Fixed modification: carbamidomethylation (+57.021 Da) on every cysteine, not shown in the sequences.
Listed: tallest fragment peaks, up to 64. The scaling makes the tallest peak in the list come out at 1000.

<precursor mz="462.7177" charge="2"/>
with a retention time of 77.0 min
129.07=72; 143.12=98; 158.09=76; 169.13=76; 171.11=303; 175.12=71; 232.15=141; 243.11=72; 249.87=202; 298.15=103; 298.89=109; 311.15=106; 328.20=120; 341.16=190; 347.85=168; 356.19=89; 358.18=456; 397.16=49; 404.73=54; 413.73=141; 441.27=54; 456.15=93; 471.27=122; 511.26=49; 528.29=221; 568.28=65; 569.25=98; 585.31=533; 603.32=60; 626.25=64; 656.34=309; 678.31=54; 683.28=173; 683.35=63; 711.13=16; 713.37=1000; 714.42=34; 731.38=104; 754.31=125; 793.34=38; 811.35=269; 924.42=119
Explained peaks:
- 175.12: y1
- 456.15: y4
- 569.25: y5
- 626.25: y6
- 683.28: y7
- 754.31: y8
- 811.35: y9
- 171.11: b2
- 356.19: b5
- 158.09: y1-NH3
- 358.18: y4-H3PO4
- 471.27: y5-H3PO4
- 528.29: y6-H3PO4
- 585.31: y7-H3PO4
- 656.34: y8-H3PO4
- 713.37: y9-H3PO4
- 793.34: y9-H2O
- 397.16: y9-H2O++
- 143.12: a2
- 328.20: a5
- 413.73: parent-H3PO4++
- 129.07: internal GA
- 243.11: internal GAGG
Ranking:
  IGAGGLGS[Phospho]GR: 99%
Modified residues: phosphorylation on S8
Theoretical neutral mass: 923.4226 Da
Precursor error: -1.9 ppm
Bonds covered: 7 of 9
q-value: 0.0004
Measured neutral mass: 923.421 Da
Residues whose order the peaks leave open: G7-G9

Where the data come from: Sample details: organism: Hordeum vulgare; material: seed embryo; extract: phosphopeptide enrichment (HAMMOC). Proteins were digested with trypsin. Instrument | TripleTOF 5600.